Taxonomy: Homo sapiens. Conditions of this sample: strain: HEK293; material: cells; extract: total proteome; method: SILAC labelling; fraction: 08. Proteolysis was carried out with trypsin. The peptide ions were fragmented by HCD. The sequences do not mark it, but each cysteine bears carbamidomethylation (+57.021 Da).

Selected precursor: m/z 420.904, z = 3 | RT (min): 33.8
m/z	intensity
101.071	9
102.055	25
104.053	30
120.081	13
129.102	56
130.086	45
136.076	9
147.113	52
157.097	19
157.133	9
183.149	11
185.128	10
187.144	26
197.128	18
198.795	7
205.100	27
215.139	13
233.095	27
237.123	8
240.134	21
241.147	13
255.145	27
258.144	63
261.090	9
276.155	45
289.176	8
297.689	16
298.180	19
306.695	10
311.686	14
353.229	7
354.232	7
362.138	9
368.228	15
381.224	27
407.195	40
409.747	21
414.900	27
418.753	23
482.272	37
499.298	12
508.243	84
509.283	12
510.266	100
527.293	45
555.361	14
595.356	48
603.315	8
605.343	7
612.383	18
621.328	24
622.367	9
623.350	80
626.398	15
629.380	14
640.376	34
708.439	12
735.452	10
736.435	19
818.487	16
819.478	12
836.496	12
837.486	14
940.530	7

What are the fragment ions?
510.27 = b4-NH3; 508.24 = y4; 623.35 = b5-NH3; 258.14 = y2-H2O; 129.10 = y1-H2O; 147.11 = y1; 527.29 = b4; 130.09 = y1-NH3; 276.16 = y2; 407.20 = y3; 640.38 = b5; 104.05 = immonium M; 255.15 = b4-H2O²⁺; 414.90 = parent-H2O³⁺; 381.22 = b3-NH3; 205.10 = TM-CO internal; 233.10 = TM internal; 187.14 = LT-CO internal; 102.06 = immonium E; 621.33 = y5; 418.75 = b7-H2O²⁺; 736.44 = b6-NH3; 197.13 = LT-H2O internal; 612.38 = a5; 368.23 = b6-H2O²⁺; 837.49 = b7-NH3; 311.69 = b5-H2O²⁺; 215.14 = LT internal; 509.28 = b4-H2O; 499.30 = a4; 836.50 = b7-H2O; 735.45 = b6-H2O; 101.07 = a1; 261.09 = ME internal; 622.37 = b5-H2O; 362.14 = TME internal; 603.32 = y5-H2O

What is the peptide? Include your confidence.
QLREILTMEK
Probability: 99%
Other contenders: none found

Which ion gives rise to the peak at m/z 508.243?
The ion observed at m/z 508.243 is y4. It represents the last 4 residues (TMEK), charge 1+.

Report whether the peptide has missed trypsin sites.
1 missed, following R3.